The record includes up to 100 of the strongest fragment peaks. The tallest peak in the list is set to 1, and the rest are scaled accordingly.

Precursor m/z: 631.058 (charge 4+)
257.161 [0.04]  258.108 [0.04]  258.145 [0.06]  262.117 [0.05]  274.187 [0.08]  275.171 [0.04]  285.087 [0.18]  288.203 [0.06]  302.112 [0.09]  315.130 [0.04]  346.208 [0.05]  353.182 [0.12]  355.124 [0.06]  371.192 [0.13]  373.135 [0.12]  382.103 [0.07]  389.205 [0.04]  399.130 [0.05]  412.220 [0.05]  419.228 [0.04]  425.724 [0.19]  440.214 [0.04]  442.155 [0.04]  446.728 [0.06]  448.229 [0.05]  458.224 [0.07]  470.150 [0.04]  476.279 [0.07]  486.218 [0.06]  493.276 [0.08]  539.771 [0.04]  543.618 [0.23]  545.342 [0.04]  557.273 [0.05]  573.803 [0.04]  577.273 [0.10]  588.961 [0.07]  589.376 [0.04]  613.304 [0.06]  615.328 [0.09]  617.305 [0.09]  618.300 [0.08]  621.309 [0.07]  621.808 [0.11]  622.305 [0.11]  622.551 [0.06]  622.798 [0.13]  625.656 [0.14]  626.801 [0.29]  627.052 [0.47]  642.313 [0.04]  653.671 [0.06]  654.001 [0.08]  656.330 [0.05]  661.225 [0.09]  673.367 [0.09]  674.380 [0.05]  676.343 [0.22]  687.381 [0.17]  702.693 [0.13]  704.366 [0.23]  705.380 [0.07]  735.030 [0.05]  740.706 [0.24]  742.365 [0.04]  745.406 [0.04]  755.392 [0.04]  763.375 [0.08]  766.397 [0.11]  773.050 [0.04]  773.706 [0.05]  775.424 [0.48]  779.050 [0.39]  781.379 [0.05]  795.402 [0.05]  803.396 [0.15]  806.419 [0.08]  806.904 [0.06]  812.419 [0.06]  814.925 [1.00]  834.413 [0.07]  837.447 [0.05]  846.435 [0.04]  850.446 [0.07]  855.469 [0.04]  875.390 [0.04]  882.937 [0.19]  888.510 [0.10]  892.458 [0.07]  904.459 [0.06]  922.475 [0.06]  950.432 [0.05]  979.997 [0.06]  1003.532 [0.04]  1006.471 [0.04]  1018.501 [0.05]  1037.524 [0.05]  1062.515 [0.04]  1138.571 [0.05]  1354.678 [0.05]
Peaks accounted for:
* 275.171 = y2 +QK
* 346.208 = y3 +A
* 493.276 = y4 +F
* 795.402 = y8
* 892.458 = y9 +P
* 446.728 = y9^2+
* 673.367 = y13^2+
* 766.397 = y15^2+ +GE
* 814.925 = y16^2+ +P
* 543.618 = y16^3+
* 922.475 = y18^2+ +SK
* 615.328 = y18^3+
* 979.997 = y19^2+ +D
* 653.671 = y19^3+
* 702.693 = y20^3+ +F
* 740.706 = y21^3+ +N
* 779.050 = y22^3+ +D
* 302.112 = b2 +WD
* 257.161 = y2-18
* 258.145 = y2-17
* 806.419 = y16-17^2+
* 399.130 = b3-17
* 661.225 = b5-17
* 1006.471 = b19-17^2+
* 626.801 = p-17^4+
* 412.220 = int(KPGE)
* 627.052 = p-17^4+ isotope
* 654.001 = y19^3+ isotope
Match: WDNFDSKPGESRPIPGSSAFAQK
ID confidence: very strong
Mods: none; Elemental formula: C112H165N31O36; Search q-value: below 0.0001; Order taken from the database: S6-K7, G9-E10, S11-I14, G16-A19, Q22-K23
Probably co-isolated: KPDTEALTAEYEKELR/3 at m/z 631.66, with y2 288.203, y4 545.342, b6 642.313, y5 674.380, b7 755.392, y6 837.447, y8 1037.524, y9 1138.571

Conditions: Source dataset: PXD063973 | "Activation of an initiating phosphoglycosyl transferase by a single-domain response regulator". Sample: Myxococcus xanthus DK 1622. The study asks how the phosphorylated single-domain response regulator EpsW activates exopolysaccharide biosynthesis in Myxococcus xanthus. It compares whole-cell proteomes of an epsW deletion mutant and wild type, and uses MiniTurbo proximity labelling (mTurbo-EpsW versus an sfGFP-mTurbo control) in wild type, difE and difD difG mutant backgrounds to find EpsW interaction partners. Experimental condition: strain: DK1622 background; material: cells. The digest was prepared with trypsin. Measured on Orbitrap Exploris 480 (HCD).